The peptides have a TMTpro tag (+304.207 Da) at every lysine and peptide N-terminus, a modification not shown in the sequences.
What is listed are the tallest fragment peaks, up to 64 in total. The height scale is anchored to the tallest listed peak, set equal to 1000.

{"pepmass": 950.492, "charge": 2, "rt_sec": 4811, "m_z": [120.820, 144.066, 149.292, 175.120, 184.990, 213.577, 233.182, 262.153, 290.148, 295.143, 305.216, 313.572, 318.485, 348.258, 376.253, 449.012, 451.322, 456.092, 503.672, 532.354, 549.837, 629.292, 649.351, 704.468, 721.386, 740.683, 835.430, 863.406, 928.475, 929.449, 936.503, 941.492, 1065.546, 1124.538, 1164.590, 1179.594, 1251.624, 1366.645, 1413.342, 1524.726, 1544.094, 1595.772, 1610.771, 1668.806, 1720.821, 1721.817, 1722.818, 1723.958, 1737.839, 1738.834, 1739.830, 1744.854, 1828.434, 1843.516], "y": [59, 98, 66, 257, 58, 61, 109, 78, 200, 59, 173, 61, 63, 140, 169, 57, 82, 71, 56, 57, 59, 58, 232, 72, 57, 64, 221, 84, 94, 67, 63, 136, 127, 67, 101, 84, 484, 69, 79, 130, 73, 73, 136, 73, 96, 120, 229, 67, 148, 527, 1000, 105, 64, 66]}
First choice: ASADSSLENLSTASSR
Assignment confidence: 99%
Runners-up: -
Modified residues: only the fixed ones
Share of listed intensity explained: 36%
Bond coverage: 9 of 15
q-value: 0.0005
Taxon: Mus musculus
Measured neutral mass: 1898.969 Da
Order not fixed by the main ion series: S2-A3, S6-L7, L10-S14
Peak annotations: y12 at 1251.62, y1 at 175.12, b4 at 649.35, y8 at 835.43, intact tag at 305.22, b1 at 376.25, a1 at 348.26, prec-H2O^2 at 941.49, y15 at 1524.73, b8 at 1065.55, y11 at 1164.59, b9 at 1179.59, y2 at 262.15, y13 at 1366.65, b7 at 936.50, y7 at 721.39

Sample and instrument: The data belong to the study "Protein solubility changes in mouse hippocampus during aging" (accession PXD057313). The sample analysed here came from Mus musculus. Conditions of this sample: run type: fraction series; material: hippocampus; fraction: 27. The protein sample was treated with trypsin for digestion. For these measurements the instrument was Orbitrap Exploris 480 and fragmentation was done by HCD.